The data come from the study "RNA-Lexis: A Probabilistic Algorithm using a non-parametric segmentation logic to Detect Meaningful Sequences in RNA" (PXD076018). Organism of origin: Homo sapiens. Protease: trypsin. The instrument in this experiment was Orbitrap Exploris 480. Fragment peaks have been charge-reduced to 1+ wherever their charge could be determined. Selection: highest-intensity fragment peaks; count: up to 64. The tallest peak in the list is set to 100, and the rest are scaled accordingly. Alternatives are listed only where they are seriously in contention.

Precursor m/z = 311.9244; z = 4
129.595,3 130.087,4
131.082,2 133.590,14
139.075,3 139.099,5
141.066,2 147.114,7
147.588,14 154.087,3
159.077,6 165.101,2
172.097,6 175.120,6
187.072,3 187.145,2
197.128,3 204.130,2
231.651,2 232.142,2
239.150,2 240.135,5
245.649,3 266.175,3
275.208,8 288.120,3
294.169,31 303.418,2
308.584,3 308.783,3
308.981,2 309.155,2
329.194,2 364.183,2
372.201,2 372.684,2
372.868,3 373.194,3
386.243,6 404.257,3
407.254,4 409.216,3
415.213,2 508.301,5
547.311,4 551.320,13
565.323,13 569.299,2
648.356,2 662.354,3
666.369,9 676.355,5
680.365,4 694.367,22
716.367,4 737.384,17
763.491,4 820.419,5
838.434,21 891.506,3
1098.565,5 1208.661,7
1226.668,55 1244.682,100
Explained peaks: 147.114 (y1 +K), 275.208 (y2 +K), 404.257 (y3 +E), 551.320 (y4 +F), 680.365 (y5 +E), 737.384 (y6 +G), 838.434 (y7 +T), 294.169 (b2 +RH), 147.588 (b2^2), 407.254 (b3 +L), 204.130 (b3^2), 508.301 (b4 +T), 565.323 (b5 +G), 694.367 (b6 +E), 1098.565 (b9 +FEK), 130.087 (y1-NH3), 129.595 (y2-NH3^2), 386.243 (y3-H2O), 662.354 (y5-H2O), 820.419 (y7-H2O), 139.075 (b2-NH3^2), 245.649 (b4-H2O^2), 547.311 (b5-H2O), 676.355 (b6-H2O), 266.175 (a2), 666.369 (a6), 1244.682 (prec), 131.082 (int(TG-CO)), 141.066 (int(TG-H2O)), 159.077 (int(TG)), 187.072 (int(GE)), 288.120 (int(TGE))
Likeliest peptide: RHLTGEFEKK (confidence 0.99)
Calculated mass: 1243.6673 Da
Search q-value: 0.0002
From protein: GTP-binding nuclear protein Ran (RAN, P62826)
Species: Homo sapiens
Observed mass: 1243.668 Da
Order taken from the database: R1-H2